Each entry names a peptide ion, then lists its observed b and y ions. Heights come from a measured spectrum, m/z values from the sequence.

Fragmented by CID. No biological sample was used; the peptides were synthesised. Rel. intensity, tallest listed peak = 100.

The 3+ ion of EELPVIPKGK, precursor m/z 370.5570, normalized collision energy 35
(147.113,1) [y1]
(204.134,5) [y2]
(215.145,7) [y4 2+]
(259.092,2) [b2]
(271.687,18) [y5 2+]
(321.221,28) [y6 2+]
(332.229,8) [y3]
(369.747,15) [y7 2+]
(426.289,69) [y8 2+]
(429.282,87) [y4]
(453.768,1) [b8 2+]
(469.229,1) [b4]
(482.279,1) [b9 2+]
(490.811,1) [y9 2+]
(542.366,100) [y5]
(568.298,7) [b5]
(641.434,15) [y6]
(681.382,1) [b6]
(738.487,1) [y7]

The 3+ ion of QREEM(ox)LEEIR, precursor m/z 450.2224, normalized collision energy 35
(143.087,1) [b2 2+]
(175.119,18) [y1]
(209.126,2) [y3 2+]
(272.130,5) [b4 2+]
(273.648,7) [y4 2+]
(285.167,4) [b2]
(288.203,37) [y2]
(330.190,15) [y5 2+]
(345.647,45) [b5 2+]
(402.189,38) [b6 2+]
(403.707,10) [y6 2+]
(414.210,8) [b3]
(417.246,88) [y3]
(466.711,32) [b7 2+]
(468.229,3) [y7 2+]
(531.232,28) [b8 2+]
(543.252,13) [b4]
(546.288,100) [y4]
(610.801,14) [y9 2+]
(659.372,43) [y5]
(690.288,27) [b5]
(803.372,7) [b6]
(806.408,2) [y6]
(932.414,1) [b7]

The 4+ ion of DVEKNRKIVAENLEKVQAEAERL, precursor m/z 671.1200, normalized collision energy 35
(209.126,1) [y3 2+]
(215.103,3) [b2]
(248.133,1) [b6 3+]
(288.203,9) [y2]
(309.166,1) [y5 2+]
(344.145,3) [b3]
(348.533,1) [y9 3+]
(361.549,1) [b9 3+]
(371.696,3) [b6 2+]
(385.228,2) [b10 3+]
(391.547,1) [y10 3+]
(408.714,2) [y7 2+]
(417.246,7) [y3]
(428.242,5) [b11 3+]
(429.242,2) [y11 3+]
(435.743,20) [b7 2+]
(458.248,7) [y8 2+]
(466.256,4) [b12 3+]
(467.256,2) [y12 3+]
(472.240,2) [b4]
(488.283,31) [y4]
(492.285,26) [b8 2+]
(510.270,2) [y13 3+]
(522.296,17) [y9 2+]
(533.949,5) [y14 3+]
(541.819,32) [b9 2+]
(546.965,3) [b14 3+]
(566.972,3) [y15 3+]
(577.338,30) [b10 2+]
(586.817,14) [y10 2+]
(617.325,90) [y5]
(622.686,48) [b16 3+]
(641.859,22) [b11 2+]
(647.365,5) [y17 3+]
(688.362,73) [y6]
(698.881,19) [b12 2+]
(699.399,17) [y18 3+]
(700.381,35) [y12 2+]
(732.066,14) [b19 3+]
(737.413,28) [y19 3+]
(742.384,7) [b6]
(755.423,40) [b13 2+]
(755.745,40) [b20 3+]
(764.902,18) [y13 2+]
(780.112,45) [y20 3+]
(798.759,17) [b21 3+]
(800.420,62) [y14 2+]
(816.421,77) [y7]
(819.944,100) [b14 2+]
(823.126,66) [y21 3+]
(849.955,61) [y15 2+]
(856.149,3) [y22 3+]
(870.479,7) [b7]
(883.992,67) [b15 2+]
(906.497,24) [y16 2+]
(915.489,37) [y8]
(933.526,15) [b16 2+]
(970.544,3) [y17 2+]
(983.563,9) [b8]
(997.555,3) [b17 2+]
(1043.584,11) [y9]
(1048.595,1) [y18 2+]
(1082.632,5) [b9]
(1097.595,1) [b19 2+]
(1105.616,1) [y19 2+]
(1153.669,2) [b10]
(1169.664,1) [y20 2+]
(1172.627,5) [y10]
(1275.685,1) [b22 2+]
(1282.711,1) [b11]
(1283.719,1) [y22 2+]
(1285.711,1) [y11]
(1396.754,1) [b12]
(1399.754,1) [y12]
(1509.838,1) [b13]
(1528.797,1) [y13]
(1599.834,1) [y14]
(1638.881,1) [b14]

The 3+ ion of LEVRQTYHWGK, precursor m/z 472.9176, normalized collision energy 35
(147.113,1) [y1]
(204.134,1) [y2]
(243.134,11) [b2]
(249.655,1) [b4 2+]
(264.140,2) [y4 2+]
(313.685,1) [b5 2+]
(342.202,1) [b3]
(345.672,3) [y5 2+]
(364.208,2) [b6 2+]
(390.214,6) [y3]
(396.195,2) [y6 2+]
(445.740,2) [b7 2+]
(498.303,1) [b4]
(514.270,5) [b8 2+]
(527.273,10) [y4]
(538.275,6) [y8 2+]
(587.809,100) [y9 2+]
(607.309,5) [b9 2+]
(626.362,1) [b5]
(635.820,5) [b10 2+]
(652.331,41) [y10 2+]
(690.336,4) [y5]
(727.410,3) [b6]
(791.383,2) [y6]
(890.473,1) [b7]
(919.442,1) [y7]
(1027.532,1) [b8]